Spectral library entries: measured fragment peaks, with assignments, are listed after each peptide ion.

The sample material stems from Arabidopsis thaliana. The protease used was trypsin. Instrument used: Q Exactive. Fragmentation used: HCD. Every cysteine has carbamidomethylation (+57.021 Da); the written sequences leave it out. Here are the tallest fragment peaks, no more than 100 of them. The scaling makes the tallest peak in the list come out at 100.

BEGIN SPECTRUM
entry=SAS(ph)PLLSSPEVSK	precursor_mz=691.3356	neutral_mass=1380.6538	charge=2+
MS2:
147.113 = 6 <y1>
157.097 = 2
159.077 = 9 <b2>
167.082 = 5
175.120 = 1
181.134 = 1
183.150 = 4 <internal PL-CO>
195.076 = 1
209.129 = 2
211.144 = 4 <internal PL>
216.099 = 1
216.134 = 1 <y2-H2O>
217.082 = 3
226.237 = 2
226.253 = 8
227.103 = 1 <internal PE>
228.098 = 6 <b3-H3PO4>
234.145 = 12 <y2>
244.092 = 2
252.170 = 4
280.166 = 32
294.181 = 1
324.229 = 2 <internal PLL>
325.151 = 4 <b4-H3PO4>
326.075 = 12 <b3>
326.171 = 2 <internal PEV>
333.214 = 5 <y3>
334.140 = 1
378.143 = 4 <internal S(ph)PL>
393.249 = 4
401.168 = 1 <internal SSPE>
410.240 = 4
413.205 = 1 <internal SPEV>
438.235 = 7 <b5-H3PO4>
480.281 = 2
491.226 = 1 <internal S(ph)PLL>
500.238 = 2
508.216 = 6 <a5>
523.323 = 1
528.801 = 18 <y10 2+>
533.308 = 3
536.212 = 7 <b5>
551.319 = 13 <b6-H3PO4>
554.306 = 2
559.309 = 13 <y5>
563.311 = 100 <y11-H3PO4 2+>
585.302 = 1
598.831 = 3 <y12-H3PO4 2+>
603.295 = 1 <y11-H2O 2+>
612.299 = 3 <y11 2+>
621.303 = 2 <a6>
631.286 = 1 <b6-H2O>
633.270 = 1
633.340 = 2
633.772 = 1
638.351 = 3 <b7-H3PO4>
641.840 = 2
642.292 = 1
642.346 = 47 <prec-H3PO4 2+>
646.341 = 14 <y6>
649.294 = 2 <b6>
651.353 = 3
673.251 = 1
682.259 = 4
682.333 = 2 <prec-H2O 2+>
715.364 = 1 <y7-H2O>
725.382 = 2 <b8-H3PO4>
731.334 = 1
733.373 = 57 <y7>
793.412 = 2
801.394 = 1
828.444 = 1 <y8-H2O>
846.457 = 47 <y8>
877.836 = 1
892.480 = 1
917.451 = 2
959.542 = 10 <y9>
969.526 = 3
1050.547 = 2 <b11-H3PO4>
1056.594 = 24 <y10>
1125.619 = 1 <y11-H3PO4>
1223.592 = 1 <y11>
END SPECTRUM
Estimated confidence: 99%